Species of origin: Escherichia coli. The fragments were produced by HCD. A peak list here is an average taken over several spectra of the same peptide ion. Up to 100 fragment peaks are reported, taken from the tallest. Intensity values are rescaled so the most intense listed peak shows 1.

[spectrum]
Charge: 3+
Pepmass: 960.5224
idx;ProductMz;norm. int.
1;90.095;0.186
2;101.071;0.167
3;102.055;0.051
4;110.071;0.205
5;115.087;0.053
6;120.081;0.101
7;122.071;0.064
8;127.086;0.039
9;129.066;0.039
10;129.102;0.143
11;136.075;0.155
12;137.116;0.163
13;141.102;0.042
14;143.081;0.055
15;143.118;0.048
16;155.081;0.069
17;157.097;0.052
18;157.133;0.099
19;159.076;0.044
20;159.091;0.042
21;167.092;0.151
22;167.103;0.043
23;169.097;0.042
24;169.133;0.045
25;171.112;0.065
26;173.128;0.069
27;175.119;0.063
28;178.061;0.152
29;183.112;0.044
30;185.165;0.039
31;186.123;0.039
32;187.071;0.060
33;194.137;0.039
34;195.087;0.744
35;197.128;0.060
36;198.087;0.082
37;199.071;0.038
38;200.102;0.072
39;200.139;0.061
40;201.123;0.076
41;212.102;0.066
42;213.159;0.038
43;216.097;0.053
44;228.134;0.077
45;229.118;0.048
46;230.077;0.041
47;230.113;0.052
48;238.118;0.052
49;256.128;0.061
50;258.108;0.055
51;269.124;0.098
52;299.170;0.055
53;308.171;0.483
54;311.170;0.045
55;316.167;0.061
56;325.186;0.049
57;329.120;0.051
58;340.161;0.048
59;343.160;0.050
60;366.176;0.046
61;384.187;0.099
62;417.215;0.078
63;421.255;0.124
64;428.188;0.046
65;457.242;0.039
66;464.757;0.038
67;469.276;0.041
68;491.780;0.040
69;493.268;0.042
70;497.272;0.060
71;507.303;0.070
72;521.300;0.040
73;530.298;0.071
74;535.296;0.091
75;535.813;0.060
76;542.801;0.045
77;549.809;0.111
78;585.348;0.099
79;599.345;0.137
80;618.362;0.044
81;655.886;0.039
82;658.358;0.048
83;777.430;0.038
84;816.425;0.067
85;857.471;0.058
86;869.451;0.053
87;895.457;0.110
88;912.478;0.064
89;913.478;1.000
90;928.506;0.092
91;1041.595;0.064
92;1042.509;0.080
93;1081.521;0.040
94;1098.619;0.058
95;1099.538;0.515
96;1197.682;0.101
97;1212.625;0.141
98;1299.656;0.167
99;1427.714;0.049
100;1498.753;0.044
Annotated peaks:
ion	m/z
y8	913.48
b2	195.09
y10	1099.54
b3	308.17
H immonium	110.07
y12	1299.66
Q immonium	101.07
a2	167.09
GV-CO internal	129.10
y11	1212.63
b12++	599.35
b4	421.26
b11++	549.81
b12	1197.68
PGTQ internal	384.19
b9	928.51
b5	535.30
QS-H2O internal	198.09
y3	417.22
IN internal	228.13
SI internal	201.12
y3-H2O++	200.10
y4	530.30
a5	507.30
PG internal	155.08
SI-CO internal	173.13
y7	816.43
TQ-H2O internal	212.10
IG internal	171.11
b10	1041.60
PGT internal	256.13
y2	316.17
IN-CO internal	200.14
PGTQL internal	497.27
GE internal	187.07
b11	1098.62
b8	857.47
GEA internal	258.11
AA internal	143.08
AA-CO internal	115.09
QS internal	216.10
GV internal	157.10
TQ internal	230.11
PGT-H2O internal	238.12
E immonium	102.06
y13	1427.71
y5	658.36
IG-CO internal	143.12
y14	1498.75
SI-H2O internal	183.11
GT internal	159.08
b10++	521.30
y10-H2O	1081.52
K[Label:13C(6)15N(2)]G internal	194.14
VI-CO internal	185.17
PG-CO internal	127.09
y8++	457.24
b13++	655.89
b9++	464.76
VI internal	213.16
Candidate sequences:
- GHIINK[Label:13C(6)15N(2)]GEAIGVIAAQSIGEPGTQLTMR[Label:13C(6)15N(4)] [0.85]
- GHLINK[Label:13C(6)15N(2)]GEAIGVIAAQSIGEPGTQLTMR[Label:13C(6)15N(4)] [0.15]
PTMs: a heavy SILAC label on K6 and a heavy SILAC label on R28
Intensity explained: 72%
Cleavages seen: 21 of 27
Residues the ladder does not order: G1-H2, K6-E8, G19-E20, G22-T23, M27-R28